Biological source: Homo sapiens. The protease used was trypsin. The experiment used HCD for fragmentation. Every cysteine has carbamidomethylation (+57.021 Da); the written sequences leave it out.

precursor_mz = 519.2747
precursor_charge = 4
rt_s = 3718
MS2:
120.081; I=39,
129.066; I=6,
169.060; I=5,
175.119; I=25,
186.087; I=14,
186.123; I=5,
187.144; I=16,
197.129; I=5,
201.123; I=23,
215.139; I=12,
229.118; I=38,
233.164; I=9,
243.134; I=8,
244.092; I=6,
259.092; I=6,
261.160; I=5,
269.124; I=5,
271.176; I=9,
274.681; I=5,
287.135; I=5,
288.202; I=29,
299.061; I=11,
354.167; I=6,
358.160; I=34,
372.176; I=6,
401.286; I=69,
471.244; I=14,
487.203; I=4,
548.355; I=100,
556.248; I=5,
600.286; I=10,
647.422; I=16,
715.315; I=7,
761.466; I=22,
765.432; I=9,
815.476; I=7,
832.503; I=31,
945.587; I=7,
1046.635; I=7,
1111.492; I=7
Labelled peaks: y1 +R = 175.119, y2 +L = 288.202, y3 +I = 401.286, y4 +F = 548.355, y4²⁺ = 274.681, y5 +V = 647.422, y6 +N = 761.466, y7 +A = 832.503, y8 +L = 945.587, y9 +T = 1046.635, b2 +VE = 229.118, b3 +E = 358.160, b4 +L = 471.244, b5 +E = 600.286, b6 +D = 715.315, y2-NH3 = 271.176, y7-NH3 = 815.476, b10-H2O = 1111.492, a2 = 201.123, int QG = 186.087, int TL-CO = 187.144, int TL-H2O = 197.129, int TL = 215.139, int FI-CO = 233.164, int EL = 243.134, int DQ = 244.092, int EE = 259.092, int FI = 261.160, int GQT-H2O = 269.124, int GQT = 287.135, int EEL-H2O = 354.167, int EEL = 372.176, int ELED = 487.203, F immonium = 120.081
Call: VEELEDQGQTLANVFILR, secure
PTMs: none
Precursor mass error: -2.2 ppm
Explained intensity: 94%
Bond coverage: 14 of 17
Precursor neutral mass: 2073.070 Da